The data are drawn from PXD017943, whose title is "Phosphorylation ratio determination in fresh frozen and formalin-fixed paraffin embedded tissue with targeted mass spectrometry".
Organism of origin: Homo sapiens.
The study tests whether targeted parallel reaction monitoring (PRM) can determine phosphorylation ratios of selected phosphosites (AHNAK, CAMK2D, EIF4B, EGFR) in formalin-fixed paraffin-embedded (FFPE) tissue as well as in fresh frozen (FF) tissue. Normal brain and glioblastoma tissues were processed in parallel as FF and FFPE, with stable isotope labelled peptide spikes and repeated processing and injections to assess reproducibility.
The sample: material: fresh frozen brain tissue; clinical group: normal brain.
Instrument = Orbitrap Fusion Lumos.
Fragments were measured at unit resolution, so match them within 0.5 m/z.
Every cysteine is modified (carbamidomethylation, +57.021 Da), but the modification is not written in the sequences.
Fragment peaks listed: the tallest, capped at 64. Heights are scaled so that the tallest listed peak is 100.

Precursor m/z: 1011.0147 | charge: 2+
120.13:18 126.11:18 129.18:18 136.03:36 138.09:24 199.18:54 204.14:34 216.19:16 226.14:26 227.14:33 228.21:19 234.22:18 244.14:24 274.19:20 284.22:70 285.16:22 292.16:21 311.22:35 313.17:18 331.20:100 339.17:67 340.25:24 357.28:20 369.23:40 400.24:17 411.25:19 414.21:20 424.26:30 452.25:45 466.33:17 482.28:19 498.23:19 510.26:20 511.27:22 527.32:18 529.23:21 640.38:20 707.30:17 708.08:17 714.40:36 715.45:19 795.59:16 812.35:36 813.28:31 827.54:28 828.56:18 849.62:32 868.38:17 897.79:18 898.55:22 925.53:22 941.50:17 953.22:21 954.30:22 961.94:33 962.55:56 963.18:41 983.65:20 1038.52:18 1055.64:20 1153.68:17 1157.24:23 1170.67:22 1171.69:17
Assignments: 234.22 y2 +SK | 331.20 y3 +P | 498.23 y4 +S(+79.97) | 812.35 y7 +GKE | 925.53 y8 +L | 1038.52 y9 +L | 1153.68 y10 +D | 227.14 b2 +LL | 284.22 b3 +G | 511.27 b5 +LN | 640.38 b6 +E | 868.38 b8 +LD | 129.18 y1-H2O | 313.17 y3-H2O | 400.24 y4-H3PO4 | 529.23 y5-H3PO4 | 714.40 y7-H3PO4 | 827.54 y8-H3PO4 | 1055.64 y10-H3PO4 | 1170.67 y11-H3PO4 | 199.18 a2 | 961.94 precursor-H3PO4++ | 715.45 y7-H3PO4 iso1 | 828.56 y8-H3PO4 iso1 | 1171.69 y11-H3PO4 iso1
Interpretation: LLGLNELDDLLGKES(+79.97)PSK, probability 98%
Formula: C85H146N21O33P
Precursor mass error: +0.9 ppm
Explained intensity: 41%
Observed mass: 2020.015 Da